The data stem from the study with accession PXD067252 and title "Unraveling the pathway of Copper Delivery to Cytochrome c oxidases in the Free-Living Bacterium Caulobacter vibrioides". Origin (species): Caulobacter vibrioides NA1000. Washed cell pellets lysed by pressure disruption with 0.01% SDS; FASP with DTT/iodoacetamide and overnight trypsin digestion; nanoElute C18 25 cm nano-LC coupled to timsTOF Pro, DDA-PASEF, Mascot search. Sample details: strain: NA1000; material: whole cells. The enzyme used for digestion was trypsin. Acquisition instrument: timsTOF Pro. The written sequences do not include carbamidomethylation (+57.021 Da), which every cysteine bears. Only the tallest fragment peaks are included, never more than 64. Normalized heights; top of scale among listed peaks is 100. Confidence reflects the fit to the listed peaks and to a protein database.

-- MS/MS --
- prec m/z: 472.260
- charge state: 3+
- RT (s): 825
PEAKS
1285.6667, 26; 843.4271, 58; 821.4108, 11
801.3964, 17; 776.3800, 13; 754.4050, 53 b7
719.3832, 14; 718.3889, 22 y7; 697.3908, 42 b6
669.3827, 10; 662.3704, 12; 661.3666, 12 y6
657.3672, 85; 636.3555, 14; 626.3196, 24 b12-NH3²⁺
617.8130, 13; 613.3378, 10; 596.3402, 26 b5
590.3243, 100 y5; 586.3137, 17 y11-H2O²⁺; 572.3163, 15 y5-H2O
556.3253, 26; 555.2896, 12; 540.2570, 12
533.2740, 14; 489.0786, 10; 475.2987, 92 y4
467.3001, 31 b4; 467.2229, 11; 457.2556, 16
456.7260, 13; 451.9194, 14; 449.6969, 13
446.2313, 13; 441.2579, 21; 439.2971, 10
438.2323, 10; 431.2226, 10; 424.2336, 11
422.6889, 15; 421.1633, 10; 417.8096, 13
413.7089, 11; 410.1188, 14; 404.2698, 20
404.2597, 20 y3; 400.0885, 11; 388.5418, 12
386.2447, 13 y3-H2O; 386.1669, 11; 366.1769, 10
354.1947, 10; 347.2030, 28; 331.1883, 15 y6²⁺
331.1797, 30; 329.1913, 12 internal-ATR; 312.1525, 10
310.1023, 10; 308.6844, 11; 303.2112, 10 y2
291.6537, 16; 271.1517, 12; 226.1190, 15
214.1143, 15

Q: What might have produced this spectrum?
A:
  KPQIETGADATRK 99%